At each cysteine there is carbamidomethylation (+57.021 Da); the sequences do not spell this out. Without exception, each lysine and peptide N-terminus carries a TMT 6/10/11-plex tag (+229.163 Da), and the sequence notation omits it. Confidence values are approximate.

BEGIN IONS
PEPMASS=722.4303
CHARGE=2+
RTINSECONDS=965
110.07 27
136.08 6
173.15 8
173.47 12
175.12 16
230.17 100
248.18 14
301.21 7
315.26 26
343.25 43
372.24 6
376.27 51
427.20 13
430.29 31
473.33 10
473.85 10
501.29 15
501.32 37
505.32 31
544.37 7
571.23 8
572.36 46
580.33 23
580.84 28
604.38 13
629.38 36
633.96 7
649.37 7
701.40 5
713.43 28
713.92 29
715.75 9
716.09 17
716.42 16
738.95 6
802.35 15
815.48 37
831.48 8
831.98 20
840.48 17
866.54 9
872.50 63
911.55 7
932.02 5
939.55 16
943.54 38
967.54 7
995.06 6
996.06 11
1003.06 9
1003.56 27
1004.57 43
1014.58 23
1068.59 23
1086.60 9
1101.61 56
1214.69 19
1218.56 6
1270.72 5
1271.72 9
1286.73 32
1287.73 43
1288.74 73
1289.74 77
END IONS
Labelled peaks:
- 230.17: intact tag
- 315.26: a1
- 343.25: b1
- 376.27: y1
- 430.29: b2
- 473.33: a3
- 501.32: b3
- 505.32: y2
- 544.37: a4
- 572.36: b4
- 604.38: y3
- 629.38: b5
- 701.40: y4-17
- 713.43: parent-18^2
- 713.92: parent-17^2
- 815.48: y5
- 840.48: b7
- 872.50: y6
- 911.55: a8
- 939.55: b8
- 943.54: y7
- 1014.58: y8
- 1068.59: b9
- 1101.61: y9
Sequence: LSAAGPNVEK (very strong)
Modifications: only the fixed ones
Elemental formula: C58[13C]8H112N14[15N]2O19
Matched intensity: 53%
Backbone bonds with an ion: 8 of 9
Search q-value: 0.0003
Measured neutral mass: 1442.846 Da
Order not fixed by the main ion series: P6-N7

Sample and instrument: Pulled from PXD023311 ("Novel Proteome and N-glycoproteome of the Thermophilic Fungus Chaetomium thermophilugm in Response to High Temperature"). Species of origin: Thermochaetoides thermophila. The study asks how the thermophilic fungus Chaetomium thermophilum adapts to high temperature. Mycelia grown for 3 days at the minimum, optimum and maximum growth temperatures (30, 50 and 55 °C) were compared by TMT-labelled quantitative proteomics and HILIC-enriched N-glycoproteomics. Sample details: strain: CGMCC 3.17990; material: mycelium; medium: CCM medium; time: 3 days growth; temperature: 30, 50 and 55 °C mixed in one TMT set; fraction: 6. Enzyme used for proteolysis: trypsin. Run on Q Exactive Plus, fragmented with HCD.